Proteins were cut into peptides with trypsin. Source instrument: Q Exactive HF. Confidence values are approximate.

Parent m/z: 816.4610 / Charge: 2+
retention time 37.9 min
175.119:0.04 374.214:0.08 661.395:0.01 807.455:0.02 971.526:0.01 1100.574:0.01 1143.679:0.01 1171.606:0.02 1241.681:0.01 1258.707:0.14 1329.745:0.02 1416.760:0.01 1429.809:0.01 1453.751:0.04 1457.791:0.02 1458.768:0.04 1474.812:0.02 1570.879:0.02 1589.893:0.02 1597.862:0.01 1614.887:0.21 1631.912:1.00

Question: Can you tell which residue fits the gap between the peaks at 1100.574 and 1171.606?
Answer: Gap: 71.032 | Match: alanine (A) | Residue mass: 71.037

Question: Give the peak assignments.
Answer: 175.119 -> y1, 374.214 -> y3, 661.395 -> b3, 807.455 -> parent-H2O 2+, 971.526 -> y8, 1100.574 -> y9, 1143.679 -> b7, 1171.606 -> y10, 1241.681 -> b8-NH3, 1258.707 -> b8, 1329.745 -> b9, 1429.809 -> a10, 1457.791 -> b10, 1631.912 -> parent

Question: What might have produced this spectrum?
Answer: (tmtpro)-RAEQLLQDAQR, probability 0.99

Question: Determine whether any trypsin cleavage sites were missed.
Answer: The sequence shows 1: after R1.